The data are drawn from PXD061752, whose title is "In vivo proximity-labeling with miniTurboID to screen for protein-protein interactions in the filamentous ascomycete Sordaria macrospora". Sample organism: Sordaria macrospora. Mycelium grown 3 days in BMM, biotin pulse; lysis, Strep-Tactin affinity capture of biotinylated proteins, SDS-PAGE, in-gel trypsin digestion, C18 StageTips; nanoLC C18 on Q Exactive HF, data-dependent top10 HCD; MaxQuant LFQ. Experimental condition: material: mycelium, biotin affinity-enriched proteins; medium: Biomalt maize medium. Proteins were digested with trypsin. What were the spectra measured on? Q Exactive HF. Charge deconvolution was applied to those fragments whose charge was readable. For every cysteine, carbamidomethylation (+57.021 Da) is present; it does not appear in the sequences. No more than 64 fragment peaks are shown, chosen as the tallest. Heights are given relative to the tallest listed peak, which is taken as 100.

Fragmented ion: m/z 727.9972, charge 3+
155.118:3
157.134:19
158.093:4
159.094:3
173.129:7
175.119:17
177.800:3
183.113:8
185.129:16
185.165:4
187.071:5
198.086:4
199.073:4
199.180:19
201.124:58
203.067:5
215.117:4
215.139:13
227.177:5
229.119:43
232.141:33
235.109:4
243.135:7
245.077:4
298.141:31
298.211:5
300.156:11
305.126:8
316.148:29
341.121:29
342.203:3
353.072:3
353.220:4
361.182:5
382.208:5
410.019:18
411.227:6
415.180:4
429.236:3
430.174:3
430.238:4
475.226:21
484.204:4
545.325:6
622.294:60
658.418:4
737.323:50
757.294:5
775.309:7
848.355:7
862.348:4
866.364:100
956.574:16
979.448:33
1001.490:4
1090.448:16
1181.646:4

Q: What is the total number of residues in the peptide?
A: The peptide is 20 residues long.

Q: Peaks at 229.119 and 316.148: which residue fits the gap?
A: The spacing comes out at 87.029. That corresponds to serine (S), residue mass 87.032.

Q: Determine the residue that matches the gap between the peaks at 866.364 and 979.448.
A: That is a gap of 113.084, so it matches leucine or isoleucine (L/I) (residue mass 113.084).

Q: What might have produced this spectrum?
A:
1) VESTGDGELSDLIEDFNEGR | 99%

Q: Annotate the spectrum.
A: 175.12: y1 | 232.14: y2 | 361.18: y3 | 475.23: y4 | 622.29: y5 | 737.32: y6 | 866.36: y7 | 979.45: y8 | 229.12: b2 | 316.15: b3 | 775.31: b8 | 1090.45: b11 | 158.09: y1-NH3 | 848.36: y7-H2O | 298.14: b3-H2O | 757.29: b8-H2O | 201.12: a2 | 187.07: GE internal | 199.18: LI-CO internal | 203.07: SD internal | 215.14: EL-CO internal | 227.18: LI internal | 243.14: EL internal | 245.08: ED internal | 300.16: GEL internal | 342.20: DLI internal | 415.18: DGEL internal | 429.24: LSDL internal